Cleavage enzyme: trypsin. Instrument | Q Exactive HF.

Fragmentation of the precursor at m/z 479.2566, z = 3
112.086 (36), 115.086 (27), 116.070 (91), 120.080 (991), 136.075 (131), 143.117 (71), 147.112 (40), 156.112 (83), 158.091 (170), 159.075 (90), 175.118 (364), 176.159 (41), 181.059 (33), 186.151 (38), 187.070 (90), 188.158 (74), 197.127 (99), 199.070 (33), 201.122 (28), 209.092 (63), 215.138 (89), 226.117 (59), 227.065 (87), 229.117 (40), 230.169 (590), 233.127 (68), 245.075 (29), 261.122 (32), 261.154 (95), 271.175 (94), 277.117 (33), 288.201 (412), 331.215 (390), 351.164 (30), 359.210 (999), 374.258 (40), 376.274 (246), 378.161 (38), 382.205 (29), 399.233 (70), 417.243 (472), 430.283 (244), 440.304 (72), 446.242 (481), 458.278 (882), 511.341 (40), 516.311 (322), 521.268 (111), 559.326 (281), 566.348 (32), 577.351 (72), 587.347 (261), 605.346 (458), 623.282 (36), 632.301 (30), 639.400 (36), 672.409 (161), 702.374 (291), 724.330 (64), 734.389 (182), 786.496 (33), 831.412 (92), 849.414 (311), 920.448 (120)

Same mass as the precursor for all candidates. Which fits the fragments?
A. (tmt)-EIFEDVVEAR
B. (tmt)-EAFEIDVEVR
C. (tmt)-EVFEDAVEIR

C fits best. Matched ions (b and y): 2 for A, 2 for B and 13 for C.

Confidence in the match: secure
Peak assignments: 112.086 -> imm. R-NH3; 120.080 -> imm. F; 158.091 -> y1-NH3; 159.075 -> int DA-CO; 175.118 -> y1; 187.070 -> int DA; 201.122 -> int VE-CO; 227.065 -> int ED-H2O; 229.117 -> int VE; 230.169 -> whole tag; 245.075 -> int ED; 271.175 -> y2-NH3; 277.117 -> int FE; 288.201 -> y2; 331.215 -> a1; 359.210 -> b1; 399.233 -> y3-H2O; 417.243 -> y3; 430.283 -> a2; 458.278 -> b2; 516.311 -> y4; 577.351 -> a3; 587.347 -> y5; 605.346 -> b3; 702.374 -> y6; 734.389 -> b4; 831.412 -> y7; 849.414 -> b5; 920.448 -> b6